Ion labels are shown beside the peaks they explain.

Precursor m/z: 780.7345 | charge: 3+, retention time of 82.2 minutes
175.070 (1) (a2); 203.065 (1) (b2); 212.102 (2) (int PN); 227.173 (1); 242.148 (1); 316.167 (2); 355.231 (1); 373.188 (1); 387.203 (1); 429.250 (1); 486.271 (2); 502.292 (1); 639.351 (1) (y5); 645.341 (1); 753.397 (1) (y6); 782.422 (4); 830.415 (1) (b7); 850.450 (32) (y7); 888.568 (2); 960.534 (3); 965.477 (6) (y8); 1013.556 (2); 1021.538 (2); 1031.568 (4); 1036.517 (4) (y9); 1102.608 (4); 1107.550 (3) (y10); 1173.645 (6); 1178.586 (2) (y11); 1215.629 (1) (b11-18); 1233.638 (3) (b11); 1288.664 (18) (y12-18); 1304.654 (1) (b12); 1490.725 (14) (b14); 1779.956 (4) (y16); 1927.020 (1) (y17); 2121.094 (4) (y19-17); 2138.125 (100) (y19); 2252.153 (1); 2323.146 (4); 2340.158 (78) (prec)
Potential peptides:
1. SDPNFLRFGKAAADPNFLRFG (very strong)
Mods: none; Bond coverage: 11 of 20; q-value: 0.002; Taxon: Caenorhabditis elegans; Order not fixed by the main ion series: S1-D2, P3-N4, L6-R7, F8-K10, F17-G21

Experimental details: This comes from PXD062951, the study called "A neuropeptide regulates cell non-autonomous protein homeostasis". Species sampled: Caenorhabditis elegans. The study asks how activating the endoplasmic reticulum unfolded protein response in glia signals to peripheral tissues in C. elegans, and which neuropeptides are involved. Endogenous neuropeptides were profiled in day 2 adult worms from different strains, with ten replicates per strain, alongside genetic screens that pointed to FLP-17. Experimental condition: material: whole worms (adult hermaphrodites); time: day 2 of adulthood; medium: liquid culture with E. coli OP50; extract: methanol/water/acetic acid peptide extract, delipidated, size-excluded, C18 desalted. The spectra come from peptides that were not subjected to protease digestion. Which instrument? Q Exactive.